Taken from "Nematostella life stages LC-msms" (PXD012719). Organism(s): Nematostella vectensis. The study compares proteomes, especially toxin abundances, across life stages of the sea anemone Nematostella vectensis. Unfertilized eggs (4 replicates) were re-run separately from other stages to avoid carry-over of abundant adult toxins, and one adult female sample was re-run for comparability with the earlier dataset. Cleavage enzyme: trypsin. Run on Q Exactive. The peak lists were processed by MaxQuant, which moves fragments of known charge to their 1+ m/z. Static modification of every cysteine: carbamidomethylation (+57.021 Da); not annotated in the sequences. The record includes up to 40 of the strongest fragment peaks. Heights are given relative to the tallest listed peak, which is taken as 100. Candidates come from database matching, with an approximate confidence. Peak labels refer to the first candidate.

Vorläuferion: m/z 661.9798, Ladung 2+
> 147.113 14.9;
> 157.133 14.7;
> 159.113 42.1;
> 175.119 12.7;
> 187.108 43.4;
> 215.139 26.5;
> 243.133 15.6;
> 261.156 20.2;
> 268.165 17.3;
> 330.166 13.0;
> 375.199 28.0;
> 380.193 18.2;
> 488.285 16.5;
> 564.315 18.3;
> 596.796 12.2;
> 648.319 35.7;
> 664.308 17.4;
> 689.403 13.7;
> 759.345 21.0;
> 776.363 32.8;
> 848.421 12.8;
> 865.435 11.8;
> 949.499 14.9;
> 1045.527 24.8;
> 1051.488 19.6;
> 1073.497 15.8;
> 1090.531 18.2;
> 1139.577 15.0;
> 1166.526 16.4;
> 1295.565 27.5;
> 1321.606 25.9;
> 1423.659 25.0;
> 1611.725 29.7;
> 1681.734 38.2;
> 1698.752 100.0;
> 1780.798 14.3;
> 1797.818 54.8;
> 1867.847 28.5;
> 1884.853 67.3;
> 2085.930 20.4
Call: no confident match